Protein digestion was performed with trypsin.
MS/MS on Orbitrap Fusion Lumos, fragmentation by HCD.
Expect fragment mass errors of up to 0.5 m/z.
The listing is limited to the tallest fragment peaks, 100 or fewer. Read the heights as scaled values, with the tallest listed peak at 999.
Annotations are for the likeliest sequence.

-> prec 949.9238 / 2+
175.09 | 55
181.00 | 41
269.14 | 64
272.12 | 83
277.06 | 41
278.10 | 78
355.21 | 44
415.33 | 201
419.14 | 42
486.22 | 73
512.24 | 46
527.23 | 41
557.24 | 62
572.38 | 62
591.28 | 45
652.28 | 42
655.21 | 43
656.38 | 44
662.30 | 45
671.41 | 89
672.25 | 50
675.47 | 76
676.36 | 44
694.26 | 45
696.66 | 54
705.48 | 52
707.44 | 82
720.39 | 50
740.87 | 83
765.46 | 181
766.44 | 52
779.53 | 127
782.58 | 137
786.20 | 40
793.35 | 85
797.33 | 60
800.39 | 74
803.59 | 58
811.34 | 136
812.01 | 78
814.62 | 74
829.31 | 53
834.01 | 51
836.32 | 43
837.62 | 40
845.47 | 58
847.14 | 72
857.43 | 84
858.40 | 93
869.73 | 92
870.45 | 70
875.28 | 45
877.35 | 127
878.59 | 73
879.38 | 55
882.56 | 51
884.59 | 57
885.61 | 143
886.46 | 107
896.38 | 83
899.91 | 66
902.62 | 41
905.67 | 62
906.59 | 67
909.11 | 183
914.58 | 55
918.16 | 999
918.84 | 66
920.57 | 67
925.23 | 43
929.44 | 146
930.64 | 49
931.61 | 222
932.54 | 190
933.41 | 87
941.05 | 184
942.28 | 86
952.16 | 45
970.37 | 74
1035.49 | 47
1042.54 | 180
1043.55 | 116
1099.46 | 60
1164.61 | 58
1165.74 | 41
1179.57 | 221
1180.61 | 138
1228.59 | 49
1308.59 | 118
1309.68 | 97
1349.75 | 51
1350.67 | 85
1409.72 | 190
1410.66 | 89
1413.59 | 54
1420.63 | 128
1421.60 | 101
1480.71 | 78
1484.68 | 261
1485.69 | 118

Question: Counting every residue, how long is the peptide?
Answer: 17 residues in total.

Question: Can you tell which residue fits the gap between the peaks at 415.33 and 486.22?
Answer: Delta = 70.89; match: alanine (A) (residue mass 71.04).

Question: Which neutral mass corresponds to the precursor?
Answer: With 1.00728 as the proton mass, (m/z − 1.00728) × 2 = 1897.833 Da.

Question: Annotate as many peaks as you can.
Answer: 278.10: y2 +MK; 415.33: y3 +H; 486.22: y4 +A; 557.24: y5 +A; 671.41: y6 +N; 800.39: y7 +E; 929.44: y8 +E; 1042.54: y9 +L; 1179.57: y10 +H; 1308.59: y11 +E; 1409.72: y12 +T; 705.48: y12++; 1480.71: y13 +A; 740.87: y13++; 914.58: y16++ +AEM[Oxidation]; 272.12: b3 +AAE; 419.14: b4 +M[Oxidation]; 591.28: b6 +AT; 720.39: b7 +E; 857.43: b8 +H; 970.37: b9 +L; 1099.46: b10 +E; 1228.59: b11 +E; 1413.59: b13 +NA; 707.44: b13++; 1484.68: b14 +A; 811.34: b15++ +H; 941.05: precursor-H2O++; 672.25: y6 isotope; 930.64: y8 isotope; 1043.55: y9 isotope; 1180.61: y10 isotope; 1309.68: y11 isotope; 1410.66: y12 isotope; 1485.69: b14 isotope

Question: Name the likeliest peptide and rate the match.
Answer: AAEM[Oxidation]ATEHLEENAAHMK (high, 99%)